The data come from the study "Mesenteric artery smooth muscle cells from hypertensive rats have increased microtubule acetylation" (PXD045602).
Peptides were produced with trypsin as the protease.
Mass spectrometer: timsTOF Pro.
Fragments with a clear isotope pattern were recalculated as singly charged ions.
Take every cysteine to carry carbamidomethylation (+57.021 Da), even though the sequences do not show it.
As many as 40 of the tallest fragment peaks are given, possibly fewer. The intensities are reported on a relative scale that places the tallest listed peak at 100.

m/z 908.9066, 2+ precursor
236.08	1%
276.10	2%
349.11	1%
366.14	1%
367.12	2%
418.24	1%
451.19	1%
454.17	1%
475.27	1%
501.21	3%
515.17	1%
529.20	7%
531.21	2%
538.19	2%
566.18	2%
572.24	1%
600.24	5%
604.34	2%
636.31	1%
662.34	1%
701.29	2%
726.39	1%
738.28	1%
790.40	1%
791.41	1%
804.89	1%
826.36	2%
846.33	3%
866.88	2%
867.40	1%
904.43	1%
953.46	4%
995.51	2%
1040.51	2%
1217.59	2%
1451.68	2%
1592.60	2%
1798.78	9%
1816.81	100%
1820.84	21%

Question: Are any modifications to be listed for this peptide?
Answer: Yes. Modification entry: deamidation on N3.

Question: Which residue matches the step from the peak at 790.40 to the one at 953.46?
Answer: The observed gap, 163.06, agrees with the residue mass of tyrosine (Y), 163.06.

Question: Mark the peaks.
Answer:
y3: 418.24
b4: 529.20
a5: 572.24
b5: 600.24
y5: 604.34
b6: 701.29
y7: 790.40
b7-H2O: 846.33
y8: 953.46
y10: 1217.59
y12: 1451.68
prec: 1816.81

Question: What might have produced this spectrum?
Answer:
- SYN[+0.9840]YATYYADSVKDR - 0.85

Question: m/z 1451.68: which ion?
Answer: m/z 1451.68 is assigned as y12, that is, the last 12 residues (YATYYADSVKDR), charge 1+.

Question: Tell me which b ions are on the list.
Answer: b4, b5 and b6.

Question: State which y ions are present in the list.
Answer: y3, y5, y7, y8, y10 and y12.

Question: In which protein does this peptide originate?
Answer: Ig-like domain-containing protein (ENSRNOG00000067766, A0A8I6GL74), residues 73 to 87.